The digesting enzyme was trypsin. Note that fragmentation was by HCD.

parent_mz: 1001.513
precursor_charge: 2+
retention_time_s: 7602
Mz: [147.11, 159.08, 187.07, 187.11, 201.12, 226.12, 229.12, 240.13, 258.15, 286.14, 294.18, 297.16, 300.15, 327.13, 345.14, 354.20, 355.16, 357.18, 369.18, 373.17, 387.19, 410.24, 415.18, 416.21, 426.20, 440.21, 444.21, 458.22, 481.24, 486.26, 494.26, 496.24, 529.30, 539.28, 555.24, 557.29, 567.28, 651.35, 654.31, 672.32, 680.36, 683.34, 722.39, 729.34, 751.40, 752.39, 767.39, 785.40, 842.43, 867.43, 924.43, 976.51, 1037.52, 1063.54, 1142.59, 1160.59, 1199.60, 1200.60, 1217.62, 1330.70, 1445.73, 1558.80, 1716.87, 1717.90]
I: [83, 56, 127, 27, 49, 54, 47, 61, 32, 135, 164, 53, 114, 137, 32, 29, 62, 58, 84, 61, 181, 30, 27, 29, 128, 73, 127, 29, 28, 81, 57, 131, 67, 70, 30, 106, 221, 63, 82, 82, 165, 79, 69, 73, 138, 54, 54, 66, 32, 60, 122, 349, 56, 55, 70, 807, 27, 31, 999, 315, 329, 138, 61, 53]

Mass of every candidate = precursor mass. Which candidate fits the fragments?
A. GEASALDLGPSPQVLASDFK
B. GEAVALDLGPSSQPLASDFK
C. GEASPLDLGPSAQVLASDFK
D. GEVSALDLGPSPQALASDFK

D, that is, GEVSALDLGPSPQALASDFK. Ion matches (b and y): 7 for A, 7 for B, 7 for C and 22 for D.

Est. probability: 99%
Annotated peaks: 1217.62 [y12], 1160.59 [y11], 976.51 [y9], 1445.73 [y14], 1330.70 [y13], 567.28 [y5], 387.19 [int. EVSA], 680.36 [y6], 294.18 [y2], 751.40 [y7], 1558.80 [y15], 286.14 [b3], 496.24 [y4], 426.20 [b5-H2O], 187.07 [b2], 444.21 [b5], 300.15 [int. ALD], 557.29 [b6], 147.11 [y1], 654.31 [b7-H2O], 672.32 [b7], 539.28 [b6-H2O], 1142.59 [y11-H2O], 529.30 [a6], 785.40 [b8], 355.16 [b4-H2O], 1716.87 [y17], 373.17 [b4], 159.08 [a2], 1063.54 [y10], 767.39 [b8-H2O], 226.12 [int. PQ], 297.16 [int. PQA], 201.12 [int. EV-CO], 229.12 [int. EV], 842.43 [b9], 258.15 [a3], 1200.60 [y12-NH3], 410.24 [int. PQAL], 416.21 [a5], 481.24 [int. PSPQA], 187.11 [int. VS], 1199.60 [y12-H2O]